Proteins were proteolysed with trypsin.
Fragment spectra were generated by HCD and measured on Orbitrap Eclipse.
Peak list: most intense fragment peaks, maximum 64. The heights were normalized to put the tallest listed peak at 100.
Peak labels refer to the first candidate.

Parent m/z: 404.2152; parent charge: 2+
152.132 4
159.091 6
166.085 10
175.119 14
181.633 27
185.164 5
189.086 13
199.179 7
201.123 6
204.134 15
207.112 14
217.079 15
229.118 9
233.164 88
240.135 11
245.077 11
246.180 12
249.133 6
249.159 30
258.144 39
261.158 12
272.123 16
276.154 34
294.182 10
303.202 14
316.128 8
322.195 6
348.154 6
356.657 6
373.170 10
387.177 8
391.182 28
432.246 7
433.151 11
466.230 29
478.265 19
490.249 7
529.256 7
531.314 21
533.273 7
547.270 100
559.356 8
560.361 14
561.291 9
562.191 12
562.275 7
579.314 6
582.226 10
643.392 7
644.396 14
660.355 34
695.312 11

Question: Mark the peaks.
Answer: y2 +EK (276.154), y3 +D (391.182), y4 +V (490.249), y5 +G (547.270), y6 +L (660.355), b2 +FL (261.158), y2-H2O (258.144), y3-H2O (373.170), y5-H2O (529.256), a2 (233.164), internal DE-CO (217.079), internal DE (245.077), internal GVD (272.123)

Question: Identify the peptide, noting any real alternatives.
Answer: FLGVDEK (0.99)

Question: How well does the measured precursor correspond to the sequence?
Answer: Theoretical m/z 404.2160; mass error -1.9 ppm.